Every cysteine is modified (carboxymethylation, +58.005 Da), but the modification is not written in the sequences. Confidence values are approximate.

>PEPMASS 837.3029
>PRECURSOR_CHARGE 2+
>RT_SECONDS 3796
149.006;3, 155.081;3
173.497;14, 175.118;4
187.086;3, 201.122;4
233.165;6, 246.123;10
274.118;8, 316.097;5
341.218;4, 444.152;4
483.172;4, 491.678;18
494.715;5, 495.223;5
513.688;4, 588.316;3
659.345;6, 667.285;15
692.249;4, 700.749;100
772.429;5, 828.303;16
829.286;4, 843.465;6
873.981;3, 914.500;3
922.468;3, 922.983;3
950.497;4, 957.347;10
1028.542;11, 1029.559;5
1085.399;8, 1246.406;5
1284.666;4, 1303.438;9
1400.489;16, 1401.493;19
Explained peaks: y1 +R 175.118 | y5 667.285 | y6 +C 828.303 | y7 +E 957.347 | y8 +Q 1085.399 | y9 +C 1246.406 | y10 +G 1303.438 | y11 +P 1400.489 | y11++ 700.749 | b2 +SW 274.118 | b7-NH3 829.286 | a2 246.123 | internal-PG 155.081 | internal-PGC 316.097 | internal-PGCQ 444.152 | y11 M+1 1401.493
Match: SWPGCQECPACYR [99%]
Mods: only the fixed ones
Molecular formula: C69H96N18O25S3
Error: -2.6 ppm
Share of listed intensity explained: 64%
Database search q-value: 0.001
Order not shown by the fragments: S1-W2, P9-Y12

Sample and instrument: The specimen is from Sus scrofa. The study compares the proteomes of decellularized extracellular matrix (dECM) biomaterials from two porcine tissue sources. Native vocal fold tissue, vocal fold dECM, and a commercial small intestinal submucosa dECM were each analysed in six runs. Sample conditions: material: vocal fold; treatment: decellularized. Digestion: trypsin. Spectrometer: Orbitrap Fusion.